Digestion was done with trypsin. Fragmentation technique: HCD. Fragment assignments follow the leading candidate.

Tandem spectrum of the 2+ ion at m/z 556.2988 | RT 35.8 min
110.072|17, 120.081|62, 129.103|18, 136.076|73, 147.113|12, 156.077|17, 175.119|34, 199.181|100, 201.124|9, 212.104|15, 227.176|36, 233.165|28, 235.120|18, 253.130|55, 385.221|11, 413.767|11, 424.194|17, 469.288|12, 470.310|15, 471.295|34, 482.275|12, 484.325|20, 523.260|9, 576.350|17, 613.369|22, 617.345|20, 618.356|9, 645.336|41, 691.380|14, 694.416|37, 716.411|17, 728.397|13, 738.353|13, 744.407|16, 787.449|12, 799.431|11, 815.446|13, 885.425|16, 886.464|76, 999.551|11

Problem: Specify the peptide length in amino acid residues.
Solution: 10 residues in total.

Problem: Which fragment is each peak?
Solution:
156.08: y1 +H
253.13: y2 +P
424.19: y4 +GN
523.26: y5 +V
738.35: y7 +TN
885.43: y8 +F
227.18: b2 +II
235.12: y2-H2O
728.40: b7-NH3
199.18: a2
110.07: immonium H
120.08: immonium F

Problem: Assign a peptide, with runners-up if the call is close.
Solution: IIFTNVGNPH [very strong]

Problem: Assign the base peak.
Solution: The peak at m/z 199.181 comes from a2, that is, the first 2 residues (II), charge 1+, minus CO.

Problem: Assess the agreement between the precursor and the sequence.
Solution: The m/z should be 556.2984 in theory, so the error is +0.8 ppm.

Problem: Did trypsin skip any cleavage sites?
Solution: Zero missed sites.

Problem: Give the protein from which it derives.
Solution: Alanine aminotransferase 2 (CAMPLR22A2D_LOCUS2587, A0A7H4LH89), residues 41 to 50 (other genes whose proteins hold it: 3).